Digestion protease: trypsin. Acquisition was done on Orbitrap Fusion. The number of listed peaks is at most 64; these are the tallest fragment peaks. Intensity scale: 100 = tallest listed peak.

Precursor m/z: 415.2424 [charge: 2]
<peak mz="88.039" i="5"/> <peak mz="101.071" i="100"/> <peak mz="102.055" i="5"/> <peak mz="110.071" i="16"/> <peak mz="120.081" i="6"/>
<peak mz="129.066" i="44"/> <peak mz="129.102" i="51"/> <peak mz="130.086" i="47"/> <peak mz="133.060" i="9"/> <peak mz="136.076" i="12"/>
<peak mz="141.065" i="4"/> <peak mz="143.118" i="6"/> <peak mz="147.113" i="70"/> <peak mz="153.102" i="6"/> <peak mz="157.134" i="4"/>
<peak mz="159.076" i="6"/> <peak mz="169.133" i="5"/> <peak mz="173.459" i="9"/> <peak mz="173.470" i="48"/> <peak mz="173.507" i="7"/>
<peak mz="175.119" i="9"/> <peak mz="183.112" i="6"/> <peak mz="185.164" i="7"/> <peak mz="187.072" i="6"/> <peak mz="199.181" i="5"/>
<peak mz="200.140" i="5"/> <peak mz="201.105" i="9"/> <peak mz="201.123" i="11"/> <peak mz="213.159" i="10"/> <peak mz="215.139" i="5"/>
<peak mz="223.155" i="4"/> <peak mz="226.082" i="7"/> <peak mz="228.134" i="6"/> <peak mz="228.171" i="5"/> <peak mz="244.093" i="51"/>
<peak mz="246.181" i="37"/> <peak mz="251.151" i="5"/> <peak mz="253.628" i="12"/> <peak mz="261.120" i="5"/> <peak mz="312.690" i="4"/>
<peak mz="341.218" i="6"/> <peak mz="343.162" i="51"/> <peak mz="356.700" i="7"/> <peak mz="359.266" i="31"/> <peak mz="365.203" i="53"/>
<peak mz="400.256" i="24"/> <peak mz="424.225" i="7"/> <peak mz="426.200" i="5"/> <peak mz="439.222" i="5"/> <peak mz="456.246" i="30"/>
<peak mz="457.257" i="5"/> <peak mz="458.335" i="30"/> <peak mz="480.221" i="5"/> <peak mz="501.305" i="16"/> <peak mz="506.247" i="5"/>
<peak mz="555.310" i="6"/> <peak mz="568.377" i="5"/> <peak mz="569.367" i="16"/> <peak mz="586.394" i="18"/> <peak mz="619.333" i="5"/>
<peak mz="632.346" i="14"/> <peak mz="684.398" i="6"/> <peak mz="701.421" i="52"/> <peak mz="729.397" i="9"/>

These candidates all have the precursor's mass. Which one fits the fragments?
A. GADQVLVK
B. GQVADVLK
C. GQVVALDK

The peptide is GADQVLVK (A).

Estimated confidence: very strong, 99%
Fragment matches: {"D immonium": 88.04, "a2": 101.07, "b2": 129.07, "y1-H2O": 129.10, "y1-NH3": 130.09, "y1": 147.11, "internal AD-CO": 159.08, "internal VL-CO": 185.16, "internal AD": 187.07, "internal QV-CO": 200.14, "internal VL": 213.16, "b3-H2O": 226.08, "internal QV": 228.13, "y2-H2O": 228.17, "b3": 244.09, "y2": 246.18, "internal QVL": 341.22, "internal DQV": 343.16, "y3": 359.27, "internal DQVL": 456.25, "y4": 458.34, "y5-NH3": 569.37, "y5": 586.39, "y6-NH3": 684.40, "y6": 701.42}